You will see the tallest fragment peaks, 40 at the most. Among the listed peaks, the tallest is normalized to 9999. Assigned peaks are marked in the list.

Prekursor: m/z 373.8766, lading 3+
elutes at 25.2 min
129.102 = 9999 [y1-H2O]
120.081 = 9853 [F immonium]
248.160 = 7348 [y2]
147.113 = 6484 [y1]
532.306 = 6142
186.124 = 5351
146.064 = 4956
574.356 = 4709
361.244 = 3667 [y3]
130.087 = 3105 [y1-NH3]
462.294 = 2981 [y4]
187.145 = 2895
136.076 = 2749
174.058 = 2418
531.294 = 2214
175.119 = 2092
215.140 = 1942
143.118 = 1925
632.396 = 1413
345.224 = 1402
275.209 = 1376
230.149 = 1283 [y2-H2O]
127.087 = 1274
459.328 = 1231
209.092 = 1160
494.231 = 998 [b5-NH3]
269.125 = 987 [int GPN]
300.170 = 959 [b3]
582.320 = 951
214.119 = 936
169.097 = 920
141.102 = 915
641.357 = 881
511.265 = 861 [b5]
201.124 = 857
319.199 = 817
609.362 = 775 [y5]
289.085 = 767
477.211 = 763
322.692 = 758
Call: NKGPNFTITK 0.99
Mods: none; Chemical formula: C50H82N14O15; Theoretical neutral mass: 1118.6084 Da; Mass error: -0.4 ppm; Intensity explained: 48%; Bonds covered: 6 of 9; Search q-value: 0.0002; From protein: Histone H2A.V (GEV33_007391, A0A8J6HIE2); Position in protein: 1130-1139; Precursor neutral mass: 1118.608 Da

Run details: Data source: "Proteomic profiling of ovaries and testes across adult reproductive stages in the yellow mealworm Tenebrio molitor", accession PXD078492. Sample source (organism): Tenebrio molitor. The study profiles the proteomes of adult yellow mealworm gonads to follow reproductive ageing. Ovaries and testes were taken from one eclosion cohort at 1, 20 and 50 days after eclosion: newly emerged adults, peak oviposition and post-peak. Experimental condition: material: ovary; time: 1 days post-eclosion. Digestion: trypsin. Run on Q Exactive HF, fragmented with HCD.